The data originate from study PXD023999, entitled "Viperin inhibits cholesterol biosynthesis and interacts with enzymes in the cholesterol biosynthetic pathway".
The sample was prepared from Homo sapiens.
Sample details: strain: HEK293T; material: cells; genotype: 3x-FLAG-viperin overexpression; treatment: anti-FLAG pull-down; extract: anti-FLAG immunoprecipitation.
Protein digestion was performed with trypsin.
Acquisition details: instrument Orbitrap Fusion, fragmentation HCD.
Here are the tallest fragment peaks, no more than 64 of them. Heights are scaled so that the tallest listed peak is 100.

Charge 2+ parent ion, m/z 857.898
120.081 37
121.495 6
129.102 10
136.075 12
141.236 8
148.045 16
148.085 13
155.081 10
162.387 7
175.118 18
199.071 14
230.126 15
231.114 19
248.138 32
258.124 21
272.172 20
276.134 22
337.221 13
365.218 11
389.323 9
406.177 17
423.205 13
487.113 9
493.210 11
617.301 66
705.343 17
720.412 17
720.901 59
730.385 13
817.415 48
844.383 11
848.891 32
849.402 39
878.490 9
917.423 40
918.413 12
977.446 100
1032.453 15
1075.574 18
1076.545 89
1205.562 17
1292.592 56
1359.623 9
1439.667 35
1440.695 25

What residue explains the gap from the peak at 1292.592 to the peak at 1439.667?
They sit 147.075 apart, and that matches phenylalanine (F) (residue mass 147.068).

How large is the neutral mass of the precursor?
1713.781 Da, i.e. (m/z − 1.00728) × 2.

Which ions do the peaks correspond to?
120.081 = immonium F; 175.118 = y1; 248.138 = a2; 258.124 = b2-H2O; 276.134 = b2; 406.177 = b3-NH3; 423.205 = b3; 493.210 = b4-NH3; 617.301 = y5; 730.385 = y6; 817.415 = y7; 848.891 = parent-H2O^2; 977.446 = y8; 1205.562 = y10; 1292.592 = y11; 1439.667 = y12

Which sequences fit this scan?
QFFSEVC(cam)SLGQQER
Estimated probability: 99%
Next best: none close

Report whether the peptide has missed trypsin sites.
Missed cleavages: none.